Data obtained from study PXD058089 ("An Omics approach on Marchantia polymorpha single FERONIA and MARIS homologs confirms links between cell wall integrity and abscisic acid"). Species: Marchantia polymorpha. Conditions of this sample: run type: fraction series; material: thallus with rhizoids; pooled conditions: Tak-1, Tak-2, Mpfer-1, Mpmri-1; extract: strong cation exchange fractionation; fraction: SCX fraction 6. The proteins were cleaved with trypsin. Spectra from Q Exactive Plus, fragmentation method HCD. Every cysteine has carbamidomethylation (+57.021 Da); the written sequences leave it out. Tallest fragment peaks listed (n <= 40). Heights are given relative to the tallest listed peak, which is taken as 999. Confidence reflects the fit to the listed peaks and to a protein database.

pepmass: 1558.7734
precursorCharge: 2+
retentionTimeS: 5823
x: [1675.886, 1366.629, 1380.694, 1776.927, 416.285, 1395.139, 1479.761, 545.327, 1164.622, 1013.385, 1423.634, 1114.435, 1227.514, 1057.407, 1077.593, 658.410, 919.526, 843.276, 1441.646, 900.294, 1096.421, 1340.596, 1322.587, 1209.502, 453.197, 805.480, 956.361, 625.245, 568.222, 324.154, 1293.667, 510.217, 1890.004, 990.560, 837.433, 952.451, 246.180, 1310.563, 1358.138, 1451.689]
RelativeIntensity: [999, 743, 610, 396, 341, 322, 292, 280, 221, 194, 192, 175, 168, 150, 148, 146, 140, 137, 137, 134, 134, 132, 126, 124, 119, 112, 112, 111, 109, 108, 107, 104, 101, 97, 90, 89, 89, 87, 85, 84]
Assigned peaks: 246.180 y2, 324.154 int(PPE), 416.285 y4, 453.197 int(PPEE), 545.327 y5, 568.222 int(PPEED), 658.410 y6, 805.480 y7, 837.433 b8, 919.526 y8, 952.451 b9, 990.560 y9, 1077.593 y10, 1164.622 y11, 1209.502 b11-H2O, 1227.514 b11, 1293.667 y12, 1322.587 b12-H2O, 1340.596 b12, 1358.138 y25-NH3^2+, 1366.629 y25^2+, 1380.694 y13, 1395.139 y26^2+, 1423.634 b13-H2O, 1441.646 b13, 1451.689 y27^2+, 1479.761 y14, 1675.886 y16, 1776.927 y17, 1890.004 y18
Top candidate: LTIGPPEEDCDITPVVSESSANFIEGLVK
ID confidence: confident
Modifications: only the fixed ones
Calculated monoisotopic mass: 3115.5271 Da
Mass error: +1.6 ppm
Share of listed intensity explained: 83%
Backbone bonds with an ion: 20 of 28
Precursor neutral mass: 3115.532 Da